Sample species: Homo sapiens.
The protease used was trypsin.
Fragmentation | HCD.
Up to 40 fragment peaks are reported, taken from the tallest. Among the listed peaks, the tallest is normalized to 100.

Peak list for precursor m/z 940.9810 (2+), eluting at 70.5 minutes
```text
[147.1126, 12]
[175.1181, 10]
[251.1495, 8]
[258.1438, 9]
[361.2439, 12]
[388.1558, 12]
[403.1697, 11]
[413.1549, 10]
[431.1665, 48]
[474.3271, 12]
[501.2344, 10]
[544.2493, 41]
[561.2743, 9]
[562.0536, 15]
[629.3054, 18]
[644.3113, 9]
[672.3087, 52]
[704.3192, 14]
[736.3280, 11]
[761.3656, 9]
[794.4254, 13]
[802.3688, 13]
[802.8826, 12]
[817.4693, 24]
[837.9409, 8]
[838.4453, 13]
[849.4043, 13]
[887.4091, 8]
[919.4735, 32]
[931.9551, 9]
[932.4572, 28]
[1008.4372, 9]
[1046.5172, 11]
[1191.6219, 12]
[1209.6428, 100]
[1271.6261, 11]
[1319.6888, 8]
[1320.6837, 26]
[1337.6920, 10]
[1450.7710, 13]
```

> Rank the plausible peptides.
(+43.01)-YSHLQPGDHLTDITLK
Conf.: firm, 99%

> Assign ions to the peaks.
y1	147.1126
int. HL	251.1495
y3	361.2439
a3	403.1697
b3-H2O	413.1549
b3	431.1665
y4	474.3271
b4	544.2493
a5	644.3113
b5	672.3087
b12^2	704.3192
y14^2	794.4254
b14-H2O^2	802.3688
y15^2	837.9409
y15^2 iso1	838.4453
precursor-NH3^2	932.4572
y11-H2O	1191.6219
y11	1209.6428
y12-H2O	1319.6888
y12-NH3	1320.6837
y12	1337.6920

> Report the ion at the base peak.
m/z 1209.6428: y11, the last 11 residues (PGDHLTDITLK), charge 1+.